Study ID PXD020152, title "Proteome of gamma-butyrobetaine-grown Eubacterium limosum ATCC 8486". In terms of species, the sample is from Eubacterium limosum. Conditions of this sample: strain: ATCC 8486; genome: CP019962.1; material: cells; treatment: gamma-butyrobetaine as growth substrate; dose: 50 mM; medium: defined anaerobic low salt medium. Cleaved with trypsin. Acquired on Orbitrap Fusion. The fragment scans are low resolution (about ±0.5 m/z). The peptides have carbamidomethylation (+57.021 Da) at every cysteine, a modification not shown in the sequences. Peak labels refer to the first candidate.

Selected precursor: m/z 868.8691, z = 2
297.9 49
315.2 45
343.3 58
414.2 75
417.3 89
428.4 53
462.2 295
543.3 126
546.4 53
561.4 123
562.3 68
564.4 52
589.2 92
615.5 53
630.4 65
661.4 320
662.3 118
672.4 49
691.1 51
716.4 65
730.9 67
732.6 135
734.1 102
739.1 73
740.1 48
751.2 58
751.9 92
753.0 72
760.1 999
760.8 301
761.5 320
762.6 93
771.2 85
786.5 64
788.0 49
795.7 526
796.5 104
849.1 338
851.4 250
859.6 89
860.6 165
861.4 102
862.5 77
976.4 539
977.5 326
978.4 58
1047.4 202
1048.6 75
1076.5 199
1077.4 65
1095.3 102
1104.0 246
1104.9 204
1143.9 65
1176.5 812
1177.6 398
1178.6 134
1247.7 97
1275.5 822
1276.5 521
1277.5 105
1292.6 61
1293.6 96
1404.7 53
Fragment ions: 417.3 -> b3, 462.2 -> y4, 543.3 -> y5-H2O, 546.4 -> b4, 561.4 -> y5, 661.4 -> b5, 662.3 -> b5 isotope, 672.4 -> y6-H2O, 739.1 -> y13^2+, 760.1 -> b13^2+, 761.5 -> y7, 762.6 -> y7 isotope, 795.7 -> b14^2+, 861.4 -> b7, 976.4 -> b8, 977.5 -> b8 isotope, 1047.4 -> b9, 1048.6 -> b9 isotope, 1076.5 -> y10, 1077.4 -> y10 isotope, 1176.5 -> b10, 1177.6 -> b10 isotope, 1275.5 -> b11, 1276.5 -> b11 isotope
Best match: MEREDAEDAEVKDAE - 99%
Calculated monoisotopic mass: 1735.7207 Da | Precursor mass error: +1.7 ppm | Explained intensity: 64% | Cleavages seen: 11 of 14 | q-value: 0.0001 | Source protein: Phasin family protein (B2M23_01605, A0AAC9QRB7) | Protein's organism: Eubacterium limosum | Measured neutral mass: 1735.724 Da | Order taken from the database: M1-E2, A6-E7, K12-D13